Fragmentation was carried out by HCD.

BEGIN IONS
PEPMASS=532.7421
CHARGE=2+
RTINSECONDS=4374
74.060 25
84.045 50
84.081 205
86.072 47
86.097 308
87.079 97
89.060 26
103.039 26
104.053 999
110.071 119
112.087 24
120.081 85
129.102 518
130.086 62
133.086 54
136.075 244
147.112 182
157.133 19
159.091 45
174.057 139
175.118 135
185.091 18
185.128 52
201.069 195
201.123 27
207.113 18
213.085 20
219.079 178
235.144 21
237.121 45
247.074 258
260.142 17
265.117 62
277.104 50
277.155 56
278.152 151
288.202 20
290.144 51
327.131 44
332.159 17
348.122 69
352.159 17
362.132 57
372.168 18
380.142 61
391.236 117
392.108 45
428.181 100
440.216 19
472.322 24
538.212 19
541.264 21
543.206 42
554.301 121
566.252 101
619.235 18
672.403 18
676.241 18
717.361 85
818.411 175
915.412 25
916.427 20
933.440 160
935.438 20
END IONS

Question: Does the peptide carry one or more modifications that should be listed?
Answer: Modifications to report: none.

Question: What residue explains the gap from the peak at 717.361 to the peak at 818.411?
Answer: The separation is 101.050, consistent with threonine (T) at residue mass 101.048.

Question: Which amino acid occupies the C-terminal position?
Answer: Lysine (K)

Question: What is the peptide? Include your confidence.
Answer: MDTYYLMK (0.99)

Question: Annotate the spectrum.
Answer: 74.060 [immonium T], 84.081 [immonium K-NH3], 86.097 [immonium L/I], 104.053 [immonium M], 129.102 [y1-H2O], 130.086 [y1-NH3], 136.075 [immonium Y], 147.112 [y1], 219.079 [a2], 237.121 [TY-CO internal], 247.074 [b2], 260.142 [y2-H2O], 265.117 [TY internal], 277.155 [YL internal], 278.152 [y2], 327.131 [YY internal], 348.122 [b3], 362.132 [DTY-H2O internal], 380.142 [DTY internal], 391.236 [y3], 428.181 [TYY internal], 440.216 [YYL internal], 541.264 [TYYL internal], 543.206 [DTYY internal], 554.301 [y4], 717.361 [y5], 818.411 [y6], 933.440 [y7]

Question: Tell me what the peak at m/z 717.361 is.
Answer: The peak at m/z 717.361 is assigned to y5, which represents the last 5 residues (YYLMK), charge 1+.

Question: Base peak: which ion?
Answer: The ion at m/z 104.053 is immonium M, corresponding to the immonium ion of methionine.